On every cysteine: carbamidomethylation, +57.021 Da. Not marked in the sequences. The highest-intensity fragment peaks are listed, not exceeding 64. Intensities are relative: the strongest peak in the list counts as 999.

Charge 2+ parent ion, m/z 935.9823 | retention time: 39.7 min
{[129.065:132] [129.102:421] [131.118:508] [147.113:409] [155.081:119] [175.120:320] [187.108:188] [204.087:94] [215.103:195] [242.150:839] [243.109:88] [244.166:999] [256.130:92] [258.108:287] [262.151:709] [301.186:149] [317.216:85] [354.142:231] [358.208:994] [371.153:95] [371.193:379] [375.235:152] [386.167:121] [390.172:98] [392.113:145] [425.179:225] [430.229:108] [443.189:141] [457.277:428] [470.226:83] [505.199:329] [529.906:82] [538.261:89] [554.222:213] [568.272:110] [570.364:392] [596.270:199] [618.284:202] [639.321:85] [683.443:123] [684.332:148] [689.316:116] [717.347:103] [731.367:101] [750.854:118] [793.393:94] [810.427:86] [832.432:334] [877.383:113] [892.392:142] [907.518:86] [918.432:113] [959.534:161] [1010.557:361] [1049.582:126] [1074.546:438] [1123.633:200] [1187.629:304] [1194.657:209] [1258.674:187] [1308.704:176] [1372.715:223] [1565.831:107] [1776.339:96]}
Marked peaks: y1+ +K (147.11) | y2+ +P (244.17) | y3+ +N (358.21) | y4+ +V (457.28) | y5+ +I (570.36) | y6+ +I (683.44) | y9+ +DM[+15.9949]E (1074.55) | y10+ +I (1187.63) | y11+ +A (1258.67) | y12+ +N (1372.72) | b2+ +LQ (242.15) | b3+ +E (371.19) | b6+ +QNA (684.33) | y1-H2O+ (129.10) | y9-CH4SO+ (1010.56) | y10-CH4SO+ (1123.63) | b5-NH3+ (596.27) | internal QN (243.11) | internal QE (258.11) | internal QEQ (386.17) | internal M[+15.9949]EI (390.17) | internal DM[+15.9949]E (392.11) | internal EQNA (443.19) | internal IDM[+15.9949]E (505.20)
Top candidate: LQEQNAIDM[+15.9949]EIIVNPK - 99%
From protein: UTP--glucose-1-phosphate uridylyltransferase (UGP2, A0A8C0Q7T3)
Protein positions: 351-366
Precursor neutral mass: 1869.950 Da
Residues whose order the peaks leave open: L1-Q2, D8-E10

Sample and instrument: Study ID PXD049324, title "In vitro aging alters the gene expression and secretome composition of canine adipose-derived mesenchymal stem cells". Sample origin: Canis lupus familiaris. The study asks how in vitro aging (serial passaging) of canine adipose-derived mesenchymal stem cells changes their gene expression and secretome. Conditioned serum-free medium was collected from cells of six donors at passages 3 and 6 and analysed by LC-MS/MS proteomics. Recorded for this sample: strain: adipose-derived mesenchymal stem cells; material: secretome (conditioned culture medium); health: healthy donor; medium: serum-free DMEM low glucose, 48 h; extract: TCA/deoxycholate protein precipitation, trypsin digest. Protease used: trypsin. These spectra were measured on Q Exactive Plus.